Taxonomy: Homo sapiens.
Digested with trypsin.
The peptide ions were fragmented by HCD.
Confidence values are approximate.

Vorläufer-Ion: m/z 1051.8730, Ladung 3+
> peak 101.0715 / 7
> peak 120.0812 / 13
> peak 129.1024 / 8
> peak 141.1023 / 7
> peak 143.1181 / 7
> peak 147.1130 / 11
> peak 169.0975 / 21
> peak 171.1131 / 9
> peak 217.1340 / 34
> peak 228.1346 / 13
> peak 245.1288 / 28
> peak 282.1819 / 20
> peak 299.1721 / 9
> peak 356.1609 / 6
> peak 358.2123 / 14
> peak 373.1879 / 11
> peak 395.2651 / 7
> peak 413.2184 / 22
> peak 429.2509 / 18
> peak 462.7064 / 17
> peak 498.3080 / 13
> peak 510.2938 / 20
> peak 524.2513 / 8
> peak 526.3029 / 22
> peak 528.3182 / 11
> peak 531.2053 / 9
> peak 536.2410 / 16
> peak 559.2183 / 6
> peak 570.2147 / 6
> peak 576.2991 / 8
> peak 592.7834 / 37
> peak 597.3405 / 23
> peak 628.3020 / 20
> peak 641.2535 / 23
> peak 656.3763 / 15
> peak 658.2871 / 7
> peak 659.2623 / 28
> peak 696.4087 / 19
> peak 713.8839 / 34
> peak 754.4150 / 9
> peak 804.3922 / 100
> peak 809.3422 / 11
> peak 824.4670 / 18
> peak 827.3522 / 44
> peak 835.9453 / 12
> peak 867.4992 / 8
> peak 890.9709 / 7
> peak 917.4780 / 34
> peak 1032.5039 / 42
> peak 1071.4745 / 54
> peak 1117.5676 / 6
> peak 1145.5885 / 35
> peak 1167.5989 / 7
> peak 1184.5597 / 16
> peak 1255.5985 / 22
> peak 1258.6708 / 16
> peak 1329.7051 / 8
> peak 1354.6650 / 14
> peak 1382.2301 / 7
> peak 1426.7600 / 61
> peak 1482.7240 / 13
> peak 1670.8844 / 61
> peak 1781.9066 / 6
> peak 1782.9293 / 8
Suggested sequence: TGGAEDGAPAPFIAVQPFPALLDLPMGSDAVK with an M+1 precursor [0.90]
Modified residues: none | Chemical formula: C143H222N34O44S
Fragment matches:
> peak 101.0715 / 7 Q immonium
> peak 120.0812 / 13 F immonium
> peak 129.1024 / 8 y1-H2O
> peak 141.1023 / 7 internal-AP-CO
> peak 143.1181 / 7 internal-AV-CO
> peak 147.1130 / 11 y1
> peak 169.0975 / 21 internal-AP
> peak 171.1131 / 9 internal-AV
> peak 217.1340 / 34 internal-PF-CO
> peak 228.1346 / 13 internal-VQ
> peak 245.1288 / 28 internal-PF
> peak 282.1819 / 20 internal-PAL
> peak 299.1721 / 9 internal-AVQ
> peak 356.1609 / 6 n/a
> peak 358.2123 / 14 internal-PFI
> peak 373.1879 / 11 internal-QPF
> peak 395.2651 / 7 internal-PALL
> peak 413.2184 / 22 internal-PAPF
> peak 429.2509 / 18 internal-APFI
> peak 462.7064 / 17 n/a
> peak 498.3080 / 13 n/a
> peak 510.2938 / 20 internal-PALLD
> peak 524.2513 / 8 n/a
> peak 526.3029 / 22 internal-PAPFI
> peak 528.3182 / 11 internal-PFIAV
> peak 531.2053 / 9 b6
> peak 536.2410 / 16 n/a
> peak 559.2183 / 6 internal-PMGSDA
> peak 570.2147 / 6 b7-H2O
> peak 576.2991 / 8 y6
> peak 592.7834 / 37 n/a
> peak 597.3405 / 23 internal-PAPFIA
> peak 628.3020 / 20 n/a
> peak 641.2535 / 23 b8-H2O
> peak 656.3763 / 15 internal-PFIAVQ
> peak 658.2871 / 7 n/a
> peak 659.2623 / 28 b8
> peak 696.4087 / 19 n/a
> peak 713.8839 / 34 y14++
> peak 754.4150 / 9 n/a
> peak 804.3922 / 100 y8
> peak 809.3422 / 11 b10-H2O
> peak 824.4670 / 18 n/a
> peak 827.3522 / 44 b10
> peak 835.9453 / 12 y16++
> peak 867.4992 / 8 n/a
> peak 890.9709 / 7 y17-H2O++
> peak 917.4780 / 34 y9
> peak 1032.5039 / 42 y10
> peak 1071.4745 / 54 b12
> peak 1117.5676 / 6 n/a
> peak 1145.5885 / 35 y11
> peak 1167.5989 / 7 n/a
> peak 1184.5597 / 16 b13
> peak 1255.5985 / 22 b14
> peak 1258.6708 / 16 y12
> peak 1329.7051 / 8 y13
> peak 1354.6650 / 14 b15
> peak 1382.2301 / 7 n/a
> peak 1426.7600 / 61 y14
> peak 1482.7240 / 13 b16
> peak 1670.8844 / 61 y16
> peak 1781.9066 / 6 y17-NH3
> peak 1782.9293 / 8 n/a